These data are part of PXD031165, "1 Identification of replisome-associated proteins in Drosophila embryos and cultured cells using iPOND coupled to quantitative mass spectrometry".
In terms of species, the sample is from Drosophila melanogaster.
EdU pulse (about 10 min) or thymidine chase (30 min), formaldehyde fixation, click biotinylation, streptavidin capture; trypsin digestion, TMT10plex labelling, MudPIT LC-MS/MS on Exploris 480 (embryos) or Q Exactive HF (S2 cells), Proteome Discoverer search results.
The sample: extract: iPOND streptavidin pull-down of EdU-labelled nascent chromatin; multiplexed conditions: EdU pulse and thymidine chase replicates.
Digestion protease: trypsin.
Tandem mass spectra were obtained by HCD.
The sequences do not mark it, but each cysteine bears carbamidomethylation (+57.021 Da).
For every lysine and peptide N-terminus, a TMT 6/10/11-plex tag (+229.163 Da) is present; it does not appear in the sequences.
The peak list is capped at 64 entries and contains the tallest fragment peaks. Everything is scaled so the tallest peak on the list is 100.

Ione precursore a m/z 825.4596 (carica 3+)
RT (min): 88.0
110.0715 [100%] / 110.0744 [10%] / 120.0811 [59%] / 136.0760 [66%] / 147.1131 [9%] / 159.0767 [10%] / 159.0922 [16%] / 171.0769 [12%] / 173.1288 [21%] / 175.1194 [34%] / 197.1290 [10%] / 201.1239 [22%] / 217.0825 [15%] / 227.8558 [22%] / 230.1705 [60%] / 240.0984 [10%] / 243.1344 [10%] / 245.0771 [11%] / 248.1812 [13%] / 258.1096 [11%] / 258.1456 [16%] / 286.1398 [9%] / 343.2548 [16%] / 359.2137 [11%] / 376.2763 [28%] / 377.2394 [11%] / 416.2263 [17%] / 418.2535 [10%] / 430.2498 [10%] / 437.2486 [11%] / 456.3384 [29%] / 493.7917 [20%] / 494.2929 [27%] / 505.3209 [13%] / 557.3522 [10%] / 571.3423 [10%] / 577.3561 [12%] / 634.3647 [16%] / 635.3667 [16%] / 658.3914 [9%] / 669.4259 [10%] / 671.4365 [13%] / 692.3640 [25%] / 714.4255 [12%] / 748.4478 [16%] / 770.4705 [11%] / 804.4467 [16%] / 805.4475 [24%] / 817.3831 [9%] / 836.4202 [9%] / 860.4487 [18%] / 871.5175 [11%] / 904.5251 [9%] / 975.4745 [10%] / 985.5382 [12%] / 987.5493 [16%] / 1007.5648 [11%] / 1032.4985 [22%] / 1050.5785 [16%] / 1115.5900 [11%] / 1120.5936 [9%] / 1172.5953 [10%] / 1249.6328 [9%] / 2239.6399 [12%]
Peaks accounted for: y1 = 376.2763, y2 = 505.3209, y3 = 634.3647, b1 = 343.2548, b2 = 456.3384, b7 = 985.5382, tag ion = 230.1705
Likeliest peptide: LLPDTTDEQLLTSALEEK - probable
Mods: only the fixed ones
Theoretical neutral mass: 2473.3569 Da
Mass error: +0.0 ppm
Backbone bonds with an ion: 6 of 17
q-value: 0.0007
Protein: 205 kDa microtubule-associated protein (Map205, P23226)
Species: Drosophila melanogaster
Precursor neutral mass: 2473.357 Da
Order taken from the database: P3-D7, E8-L15